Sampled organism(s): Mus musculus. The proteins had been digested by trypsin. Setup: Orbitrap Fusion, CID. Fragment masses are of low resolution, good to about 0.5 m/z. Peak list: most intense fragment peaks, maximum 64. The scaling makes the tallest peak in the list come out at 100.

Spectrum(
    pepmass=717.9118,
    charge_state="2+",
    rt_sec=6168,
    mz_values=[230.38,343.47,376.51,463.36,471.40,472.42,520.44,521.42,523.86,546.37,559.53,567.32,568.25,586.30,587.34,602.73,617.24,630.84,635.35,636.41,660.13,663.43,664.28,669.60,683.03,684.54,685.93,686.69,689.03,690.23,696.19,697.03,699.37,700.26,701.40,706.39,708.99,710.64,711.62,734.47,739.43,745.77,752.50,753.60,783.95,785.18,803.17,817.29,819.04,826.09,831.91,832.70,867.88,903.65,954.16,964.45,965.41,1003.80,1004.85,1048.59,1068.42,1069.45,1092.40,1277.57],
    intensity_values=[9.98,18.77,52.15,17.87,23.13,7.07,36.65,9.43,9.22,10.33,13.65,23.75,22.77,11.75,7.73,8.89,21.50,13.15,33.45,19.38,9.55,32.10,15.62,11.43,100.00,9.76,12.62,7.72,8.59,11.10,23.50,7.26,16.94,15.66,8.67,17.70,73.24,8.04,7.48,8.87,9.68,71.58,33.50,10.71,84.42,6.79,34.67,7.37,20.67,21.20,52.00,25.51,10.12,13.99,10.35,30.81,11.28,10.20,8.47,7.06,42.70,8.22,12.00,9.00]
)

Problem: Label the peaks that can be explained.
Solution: 752.50 (y6) | 376.51 (y6²⁺) | 964.45 (y8) | 1092.40 (y9) | 471.40 (b2) | 1048.59 (b7) | 734.47 (y6-H2O) | 708.99 (parent-H2O²⁺) | 472.42 (b2+i) | 753.60 (y6+i) | 965.41 (y8+i)

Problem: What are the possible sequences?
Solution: (tmt)-LQPDTTYIVR
Posterior probability: 90%

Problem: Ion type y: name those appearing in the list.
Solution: y6, y8 and y9.

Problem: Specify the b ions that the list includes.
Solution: b2 and b7.

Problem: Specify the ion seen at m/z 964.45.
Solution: m/z 964.45 is assigned as y8, that is, the last 8 residues (PDTTYIVR), charge 1+.

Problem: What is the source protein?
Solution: Ephrin type-A receptor 1 (Epha1, Q60750), residues 507 to 516.